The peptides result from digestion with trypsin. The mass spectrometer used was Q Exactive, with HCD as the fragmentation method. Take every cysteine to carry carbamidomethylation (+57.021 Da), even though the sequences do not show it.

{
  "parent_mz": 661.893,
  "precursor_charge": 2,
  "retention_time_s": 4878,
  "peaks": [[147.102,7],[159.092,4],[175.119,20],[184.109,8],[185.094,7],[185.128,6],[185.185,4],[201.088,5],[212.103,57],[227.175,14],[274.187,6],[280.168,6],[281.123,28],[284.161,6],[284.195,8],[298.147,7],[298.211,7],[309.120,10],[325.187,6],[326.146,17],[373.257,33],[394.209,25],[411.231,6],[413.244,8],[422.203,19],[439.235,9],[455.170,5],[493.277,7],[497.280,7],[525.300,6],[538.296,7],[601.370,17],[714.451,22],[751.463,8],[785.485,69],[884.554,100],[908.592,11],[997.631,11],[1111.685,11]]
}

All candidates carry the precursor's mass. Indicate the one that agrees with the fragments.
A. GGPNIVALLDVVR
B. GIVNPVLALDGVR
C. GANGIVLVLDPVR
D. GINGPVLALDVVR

GGPNIVALLDVVR, candidate A.

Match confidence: 0.99
Annotated peaks: [(175.119, "y1"), (274.187, "y2"), (373.257, "y3"), (601.370, "y5"), (714.451, "y6"), (785.485, "y7"), (884.554, "y8"), (997.631, "y9"), (1111.685, "y10"), (212.103, "b3"), (326.146, "b4"), (439.235, "b5"), (538.296, "b6"), (309.120, "b4-NH3"), (422.203, "b5-NH3"), (184.109, "a3"), (185.128, "internal AL"), (227.175, "internal LL"), (284.195, "internal IVA"), (298.211, "internal ALL"), (325.187, "internal PNI")]